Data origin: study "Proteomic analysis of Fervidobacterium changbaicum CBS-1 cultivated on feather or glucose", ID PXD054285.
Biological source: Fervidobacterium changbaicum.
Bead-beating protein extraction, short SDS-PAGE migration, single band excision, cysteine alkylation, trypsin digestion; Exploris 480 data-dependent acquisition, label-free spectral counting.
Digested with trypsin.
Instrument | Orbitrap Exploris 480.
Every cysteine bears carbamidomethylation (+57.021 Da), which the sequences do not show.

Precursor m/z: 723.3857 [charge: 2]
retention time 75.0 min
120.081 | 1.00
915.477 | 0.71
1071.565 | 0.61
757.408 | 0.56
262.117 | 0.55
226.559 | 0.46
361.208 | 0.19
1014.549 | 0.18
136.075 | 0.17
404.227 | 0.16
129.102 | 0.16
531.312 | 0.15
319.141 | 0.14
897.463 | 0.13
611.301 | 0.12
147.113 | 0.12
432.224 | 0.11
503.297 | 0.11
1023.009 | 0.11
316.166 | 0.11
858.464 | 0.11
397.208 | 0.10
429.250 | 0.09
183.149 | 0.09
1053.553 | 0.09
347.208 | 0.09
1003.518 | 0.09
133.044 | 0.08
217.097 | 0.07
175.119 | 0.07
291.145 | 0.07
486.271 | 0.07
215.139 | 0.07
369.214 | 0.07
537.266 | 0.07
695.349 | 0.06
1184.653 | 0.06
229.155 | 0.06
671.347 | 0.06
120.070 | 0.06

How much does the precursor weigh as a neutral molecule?
The neutral mass is 1444.757 Da, from (m/z − 1.00728) × 2.

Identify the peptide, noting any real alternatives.
GGFLGVGTPEGIVDK (high)

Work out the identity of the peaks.
120.08 -> F immonium; 129.10 -> y1-H2O; 147.11 -> y1; 262.12 -> b3; 361.21 -> y3; 397.21 -> internal PEGI; 404.23 -> a5; 432.22 -> b5; 531.31 -> y5; 611.30 -> internal PEGIVD; 671.35 -> b8-H2O; 757.41 -> y7; 858.46 -> y8; 915.48 -> y9; 1014.55 -> y10; 1053.55 -> y11-H2O; 1071.57 -> y11

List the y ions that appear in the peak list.
y1, y3, y5, y7, y8, y9, y10 and y11.

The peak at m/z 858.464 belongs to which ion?
At m/z 858.464 the ion is y8, which denotes the last 8 residues (TPEGIVDK), charge 1+.